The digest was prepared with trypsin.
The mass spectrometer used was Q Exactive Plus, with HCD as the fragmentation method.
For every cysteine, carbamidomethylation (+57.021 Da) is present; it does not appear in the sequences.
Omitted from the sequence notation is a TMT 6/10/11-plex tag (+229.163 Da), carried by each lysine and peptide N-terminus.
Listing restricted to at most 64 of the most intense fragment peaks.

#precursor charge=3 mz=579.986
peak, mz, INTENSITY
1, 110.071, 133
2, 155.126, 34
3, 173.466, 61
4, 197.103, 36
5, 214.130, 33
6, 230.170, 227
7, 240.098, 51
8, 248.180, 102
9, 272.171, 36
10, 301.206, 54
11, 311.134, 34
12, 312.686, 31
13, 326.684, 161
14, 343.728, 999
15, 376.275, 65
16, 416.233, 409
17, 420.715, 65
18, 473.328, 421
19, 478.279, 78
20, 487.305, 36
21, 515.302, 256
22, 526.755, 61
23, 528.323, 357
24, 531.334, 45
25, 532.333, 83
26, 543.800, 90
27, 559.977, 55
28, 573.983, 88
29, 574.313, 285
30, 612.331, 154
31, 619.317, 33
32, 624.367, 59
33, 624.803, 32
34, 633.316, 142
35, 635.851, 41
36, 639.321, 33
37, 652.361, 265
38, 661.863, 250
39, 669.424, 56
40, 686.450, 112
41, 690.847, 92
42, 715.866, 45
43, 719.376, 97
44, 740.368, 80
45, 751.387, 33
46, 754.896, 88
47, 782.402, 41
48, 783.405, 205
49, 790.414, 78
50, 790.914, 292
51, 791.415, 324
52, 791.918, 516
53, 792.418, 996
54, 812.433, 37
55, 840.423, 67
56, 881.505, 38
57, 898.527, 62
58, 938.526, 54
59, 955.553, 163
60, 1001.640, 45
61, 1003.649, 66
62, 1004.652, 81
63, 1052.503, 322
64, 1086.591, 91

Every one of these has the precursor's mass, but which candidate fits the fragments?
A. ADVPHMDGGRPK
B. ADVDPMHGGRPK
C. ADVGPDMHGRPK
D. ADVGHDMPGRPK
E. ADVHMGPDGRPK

ADVHMGPDGRPK, listed as E. Match counts for b and y ions: 13 for A, 13 for B, 13 for C, 13 for D and 23 for E.

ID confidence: 0.99
What each peak is: 110.071 [imm(H)], 214.130 [internal GR], 230.170 [whole tag], 301.206 [b1], 326.684 [b4++], 343.728 [y4++], 376.275 [y1], 416.233 [b2], 420.715 [b6++], 473.328 [y2], 478.279 [y7++], 487.305 [a3], 515.302 [b3], 526.755 [b8++], 543.800 [y8++], 573.983 [prec-H2O+++], 574.313 [prec-NH3+++], 612.331 [y9++], 624.367 [a4], 624.803 [b10-NH3++], 633.316 [b10++], 652.361 [b4], 661.863 [y10++], 669.424 [y4-NH3], 686.450 [y4], 719.376 [y11++], 783.405 [b5], 812.433 [a6], 840.423 [b6], 881.505 [y6-NH3], 898.527 [y6], 938.526 [y7-NH3], 955.553 [y7], 1052.503 [b8], 1086.591 [y8]